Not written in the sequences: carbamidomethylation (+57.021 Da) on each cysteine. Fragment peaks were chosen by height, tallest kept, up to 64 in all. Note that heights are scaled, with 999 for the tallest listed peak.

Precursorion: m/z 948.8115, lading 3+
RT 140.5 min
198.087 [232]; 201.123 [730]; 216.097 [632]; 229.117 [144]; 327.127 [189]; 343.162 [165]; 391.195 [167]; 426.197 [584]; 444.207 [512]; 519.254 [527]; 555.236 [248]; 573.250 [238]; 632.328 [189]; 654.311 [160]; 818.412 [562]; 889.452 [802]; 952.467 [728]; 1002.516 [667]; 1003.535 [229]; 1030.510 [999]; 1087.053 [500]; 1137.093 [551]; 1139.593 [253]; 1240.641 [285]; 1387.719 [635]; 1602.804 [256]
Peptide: DINTEVLGVSVDSQFTHLAWIQTDR
Conf.: 0.99
Modified residues: none
Molecular formula: C125H194N34O42
Error: +1.3 ppm
Observed mass: 2843.413 Da
Fragment annotation:
198.087 [232] [int(NT-H2O)]; 201.123 [730] [a2+]; 216.097 [632] [int(NT)]; 229.117 [144] [b2+]; 327.127 [189] [n/a]; 343.162 [165] [b3+]; 391.195 [167] [y3+]; 426.197 [584] [b4-H2O+]; 444.207 [512] [b4+]; 519.254 [527] [y4+]; 555.236 [248] [b5-H2O+]; 573.250 [238] [b5+]; 632.328 [189] [y5+]; 654.311 [160] [b6-H2O+]; 818.412 [562] [y6+]; 889.452 [802] [y7+]; 952.467 [728] [y16++]; 1002.516 [667] [n/a]; 1003.535 [229] [n/a]; 1030.510 [999] [y18++]; 1087.053 [500] [y19++]; 1137.093 [551] [n/a]; 1139.593 [253] [y9+]; 1240.641 [285] [y10+]; 1387.719 [635] [y11+]; 1602.804 [256] [y13+]

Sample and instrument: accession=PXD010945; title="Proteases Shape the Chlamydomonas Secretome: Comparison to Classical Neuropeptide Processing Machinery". The sample was sourced from Chlamydomonas reinhardtii. Conditions of this sample: material: soluble secretome of mating gametes; extract: SDS-PAGE gel slice, tryptic digest. The proteins had been digested by trypsin. Instrument of acquisition: Orbitrap Fusion.